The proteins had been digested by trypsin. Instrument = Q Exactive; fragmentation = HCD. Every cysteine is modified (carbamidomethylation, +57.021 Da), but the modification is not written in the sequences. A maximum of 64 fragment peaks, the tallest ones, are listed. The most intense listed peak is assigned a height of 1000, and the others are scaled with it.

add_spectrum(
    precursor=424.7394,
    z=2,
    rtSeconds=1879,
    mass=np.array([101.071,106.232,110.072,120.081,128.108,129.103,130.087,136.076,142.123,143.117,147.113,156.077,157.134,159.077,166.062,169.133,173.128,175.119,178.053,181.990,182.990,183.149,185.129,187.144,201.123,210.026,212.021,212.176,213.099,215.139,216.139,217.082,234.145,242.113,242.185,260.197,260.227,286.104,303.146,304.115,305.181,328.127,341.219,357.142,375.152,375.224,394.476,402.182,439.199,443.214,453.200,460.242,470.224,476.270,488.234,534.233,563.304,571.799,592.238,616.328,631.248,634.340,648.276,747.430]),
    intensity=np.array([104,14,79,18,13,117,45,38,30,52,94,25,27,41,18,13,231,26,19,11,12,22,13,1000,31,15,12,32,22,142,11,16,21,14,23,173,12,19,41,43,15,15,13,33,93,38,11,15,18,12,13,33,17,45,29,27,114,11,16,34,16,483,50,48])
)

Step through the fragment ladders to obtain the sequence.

The neutral mass of the precursor (m/z 424.7394, 2+) is 847.464 Da.

y series, C-terminal residue first, counted from water plus a proton (19.018):
y1 147.113: +128.095 = K
y2 260.197: +113.084 = L/I
y3 375.224: +115.027 = D
y4 476.270: +101.046 = T
y5 563.304: +87.034 = S
y6 634.340: +71.036 = A
y7 747.430: +113.090 = L/I
Beyond the last y ion, up to the whole peptide (MH+): 101.04 = T

Sequence matched: TLASTDLK (theoretical mass 847.465 Da). The masses do not tell L from I, so that choice is not read from the ladders.

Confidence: 99%
Assigned peaks:
ion	m/z
y1-H2O	129.103
y1-NH3	130.087
y1	147.113
internal-LA-CO	157.134
internal-AS	159.077
internal-LA	185.129
a2	187.144
b2	215.139
internal-TD	217.082
y2-H2O	242.185
y2	260.197
internal-STD-H2O	286.104
internal-STD	304.115
internal-ASTD	375.152
y3	375.224
y4	476.270
y5	563.304
y6-H2O	616.328
y6	634.340
y7	747.430